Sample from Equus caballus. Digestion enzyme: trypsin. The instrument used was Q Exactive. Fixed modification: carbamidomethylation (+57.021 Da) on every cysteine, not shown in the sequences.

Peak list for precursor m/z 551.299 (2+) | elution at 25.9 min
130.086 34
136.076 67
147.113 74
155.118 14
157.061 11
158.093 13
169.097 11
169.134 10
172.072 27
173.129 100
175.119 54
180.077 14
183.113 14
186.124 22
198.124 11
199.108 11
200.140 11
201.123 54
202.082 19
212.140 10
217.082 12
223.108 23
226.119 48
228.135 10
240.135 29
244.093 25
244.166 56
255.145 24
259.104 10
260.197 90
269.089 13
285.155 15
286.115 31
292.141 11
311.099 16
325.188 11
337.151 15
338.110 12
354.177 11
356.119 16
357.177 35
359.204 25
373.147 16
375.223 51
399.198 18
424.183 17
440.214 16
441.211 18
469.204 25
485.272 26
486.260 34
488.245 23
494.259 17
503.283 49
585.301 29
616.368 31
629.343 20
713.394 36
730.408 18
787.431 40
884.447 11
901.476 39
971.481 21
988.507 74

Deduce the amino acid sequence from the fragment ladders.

The neutral mass calculated from the precursor m/z 551.299 and charge 2+ is 1100.583 Da.

Here is the y series, read from the C-terminus and starting from water plus a proton (19.018):
y1 147.113: +128.095 = K
y2 260.197: +113.084 = L/I
y3 375.223: +115.026 = D
y4 503.283: +128.060 = Q
y5 616.368: +113.085 = L/I
y6 730.408: +114.040 = N
y7 787.431: +57.023 = G
y8 901.476: +114.045 = N
y9 988.507: +87.031 = S
Going from the last y ion to the whole peptide (MH+): 113.08 = L/I

ISNGNIQDLK is the matched peptide, and its calculated mass is 1100.583 Da. The ladders do not distinguish L from I.

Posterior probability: 99%
Identified fragments: 173.129 (a2), 260.197 (y2), 147.113 (y1), 988.507 (y9), 201.123 (b2), 375.223 (y3), 503.283 (y4), 787.431 (y7), 901.476 (y8), 357.177 (internal-IQD), 130.086 (y1-NH3), 486.260 (y4-NH3), 616.368 (y5), 286.115 (internal-NGN), 172.072 (internal-NG), 485.272 (y4-H2O), 244.093 (internal-QD), 469.204 (b5-NH3), 971.481 (y9-NH3), 202.082 (internal-SN), 730.408 (y6), 399.198 (internal-NGNI), 373.147 (internal-SNGN), 285.155 (internal-GNI), 183.113 (b2-H2O), 884.447 (y8-NH3), 200.140 (internal-NI-CO), 354.177 (b4-H2O), 259.104 (internal-SNG), 228.135 (internal-NI)